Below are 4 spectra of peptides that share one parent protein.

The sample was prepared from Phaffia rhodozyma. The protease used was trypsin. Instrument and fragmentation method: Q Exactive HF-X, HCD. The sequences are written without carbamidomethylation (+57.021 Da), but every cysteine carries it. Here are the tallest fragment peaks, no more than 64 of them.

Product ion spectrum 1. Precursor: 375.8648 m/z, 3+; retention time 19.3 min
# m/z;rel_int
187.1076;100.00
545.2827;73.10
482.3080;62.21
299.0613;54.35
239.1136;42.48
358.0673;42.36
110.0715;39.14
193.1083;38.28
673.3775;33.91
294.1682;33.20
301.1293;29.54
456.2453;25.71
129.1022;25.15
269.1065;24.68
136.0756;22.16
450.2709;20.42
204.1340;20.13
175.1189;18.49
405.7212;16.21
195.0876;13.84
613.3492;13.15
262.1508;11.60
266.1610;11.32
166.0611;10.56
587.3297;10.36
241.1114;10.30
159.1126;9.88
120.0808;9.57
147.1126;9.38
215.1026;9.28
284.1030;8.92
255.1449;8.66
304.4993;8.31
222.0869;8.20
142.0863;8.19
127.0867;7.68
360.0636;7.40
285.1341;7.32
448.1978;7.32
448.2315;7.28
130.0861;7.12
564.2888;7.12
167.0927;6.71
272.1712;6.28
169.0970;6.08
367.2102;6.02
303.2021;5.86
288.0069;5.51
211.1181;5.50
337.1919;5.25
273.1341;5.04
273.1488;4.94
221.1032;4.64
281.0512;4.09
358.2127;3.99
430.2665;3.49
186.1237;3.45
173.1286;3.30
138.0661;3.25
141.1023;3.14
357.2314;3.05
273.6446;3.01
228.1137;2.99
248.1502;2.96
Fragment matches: 175.12 y1, 262.15 y2, 448.23 y3, 545.28 y4, 673.38 y5, 337.19 y5++, 405.72 y6++, 456.25 y7++, 304.50 y7+++, 215.10 b2, 187.11 a2, 367.21 int THK, 110.07 H immonium
Proposed peptides:
- DVTHKPWSR: secure

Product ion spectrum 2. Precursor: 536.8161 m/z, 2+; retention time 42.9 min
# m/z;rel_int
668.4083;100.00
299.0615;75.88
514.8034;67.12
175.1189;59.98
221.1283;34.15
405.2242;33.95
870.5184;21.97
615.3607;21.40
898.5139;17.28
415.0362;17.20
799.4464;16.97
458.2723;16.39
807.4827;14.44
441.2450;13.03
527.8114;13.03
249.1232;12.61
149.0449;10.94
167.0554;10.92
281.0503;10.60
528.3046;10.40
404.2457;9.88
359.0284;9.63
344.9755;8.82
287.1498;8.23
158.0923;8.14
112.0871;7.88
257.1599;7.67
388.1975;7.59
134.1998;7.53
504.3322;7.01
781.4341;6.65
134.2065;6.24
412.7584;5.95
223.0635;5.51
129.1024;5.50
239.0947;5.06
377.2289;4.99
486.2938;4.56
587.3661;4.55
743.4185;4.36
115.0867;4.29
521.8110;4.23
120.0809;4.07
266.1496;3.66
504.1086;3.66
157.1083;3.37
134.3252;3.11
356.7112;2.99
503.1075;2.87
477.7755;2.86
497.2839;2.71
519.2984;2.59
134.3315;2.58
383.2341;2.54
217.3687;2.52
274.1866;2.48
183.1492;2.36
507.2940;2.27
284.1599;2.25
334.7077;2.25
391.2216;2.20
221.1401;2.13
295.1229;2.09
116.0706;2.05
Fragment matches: 175.12 y1, 274.19 y2, 458.27 y4, 668.41 y6, 334.71 y6++, 412.76 y7++, 486.29 y8++, 249.12 b2, 405.22 b3, 615.36 b5, 356.71 b6++, 799.45 b7, 898.51 b8, 157.11 y1-H2O, 158.09 y1-NH3, 257.16 y2-NH3, 441.25 y4-NH3, 807.48 y7-NH3, 404.25 y7-NH3++, 477.78 y8-NH3++, 388.20 b3-NH3, 781.43 b7-H2O, 391.22 b7-H2O++, 221.13 a2, 377.23 a3, 587.37 a5, 870.52 a8, 527.81 p-H2O++, 528.30 p-NH3++, 266.15 int PSV-H2O, 284.16 int PSV, 112.09 R-NH3 immonium, 120.08 F immonium
Proposed peptides:
- TFRPIPSVR: secure

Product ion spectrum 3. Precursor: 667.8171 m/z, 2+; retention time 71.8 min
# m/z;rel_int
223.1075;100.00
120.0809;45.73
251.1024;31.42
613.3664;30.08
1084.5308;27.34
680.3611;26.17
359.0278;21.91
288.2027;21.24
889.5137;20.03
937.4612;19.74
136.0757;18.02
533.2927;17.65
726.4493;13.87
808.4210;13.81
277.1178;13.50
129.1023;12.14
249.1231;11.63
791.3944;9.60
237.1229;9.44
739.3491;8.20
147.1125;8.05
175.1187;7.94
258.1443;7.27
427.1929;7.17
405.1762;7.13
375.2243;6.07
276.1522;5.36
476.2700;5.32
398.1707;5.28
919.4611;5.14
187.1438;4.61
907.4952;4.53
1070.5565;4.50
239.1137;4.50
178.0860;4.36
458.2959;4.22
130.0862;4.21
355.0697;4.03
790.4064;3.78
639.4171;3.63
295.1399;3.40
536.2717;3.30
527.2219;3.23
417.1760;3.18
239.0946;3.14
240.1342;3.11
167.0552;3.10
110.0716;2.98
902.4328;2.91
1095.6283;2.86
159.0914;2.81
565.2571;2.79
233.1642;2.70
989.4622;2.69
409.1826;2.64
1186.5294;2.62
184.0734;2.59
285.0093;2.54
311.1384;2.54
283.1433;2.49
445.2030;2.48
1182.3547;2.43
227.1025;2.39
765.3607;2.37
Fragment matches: 147.11 y1, 276.15 y2, 375.22 y3, 476.27 y4, 533.29 y5, 680.36 y6, 808.42 y7, 937.46 y8, 1084.53 y9, 251.10 b2, 398.17 b3, 129.10 y1-H2O, 130.09 y1-NH3, 258.14 y2-H2O, 790.41 y7-H2O, 791.39 y7-NH3, 223.11 a2, 249.12 int FE-CO, 277.12 int FE, 283.14 int YF-CO, 311.14 int YF, 405.18 int FEQ, 120.08 F immonium, 136.08 Y immonium
Proposed peptides:
- SYFEQFGTVEK: secure

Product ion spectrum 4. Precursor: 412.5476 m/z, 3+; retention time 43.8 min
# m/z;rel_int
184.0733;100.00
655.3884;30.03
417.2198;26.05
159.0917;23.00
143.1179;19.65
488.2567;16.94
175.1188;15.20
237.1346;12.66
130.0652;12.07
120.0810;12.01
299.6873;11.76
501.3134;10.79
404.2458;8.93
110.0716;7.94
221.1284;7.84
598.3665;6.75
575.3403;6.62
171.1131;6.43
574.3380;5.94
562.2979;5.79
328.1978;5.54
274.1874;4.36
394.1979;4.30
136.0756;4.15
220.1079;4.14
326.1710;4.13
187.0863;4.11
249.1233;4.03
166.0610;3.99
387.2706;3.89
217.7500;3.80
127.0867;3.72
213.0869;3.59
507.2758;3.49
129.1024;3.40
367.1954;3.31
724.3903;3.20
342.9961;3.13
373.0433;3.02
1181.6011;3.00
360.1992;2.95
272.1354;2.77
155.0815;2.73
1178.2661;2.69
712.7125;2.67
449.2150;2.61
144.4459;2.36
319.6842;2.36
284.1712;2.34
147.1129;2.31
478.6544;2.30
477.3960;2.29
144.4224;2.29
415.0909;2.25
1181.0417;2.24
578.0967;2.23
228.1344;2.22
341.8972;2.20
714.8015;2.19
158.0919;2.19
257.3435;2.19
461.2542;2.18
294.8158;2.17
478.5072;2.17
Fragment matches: 175.12 y1, 360.20 y3, 417.22 y4, 488.26 y5, 237.13 b2, 449.22 b4, 562.30 b5, 158.09 y1-NH3, 272.14 y2-NH3, 326.17 int PDL, 110.07 H immonium, 159.09 W immonium
Proposed peptides:
- VHPDLWAGANR: secure
Further peaks fit a co-eluting peptide: GLGPNLVR (2+), giving 171.11 b2, 228.13 b3, 274.19 y2, 387.27 y3, 501.31 y4, 598.37 y5, 655.39 y6

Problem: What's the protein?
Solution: Rna-binding domain-containing protein (A0A0F7SV80).

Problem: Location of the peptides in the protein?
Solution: DVTHKPWSR (40-48), SYFEQFGTVEK (193-203), VHPDLWAGANR (256-266), TFRPIPSVR (267-275).

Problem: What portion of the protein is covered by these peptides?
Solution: The covered part amounts to 40 of 327 residues (12%).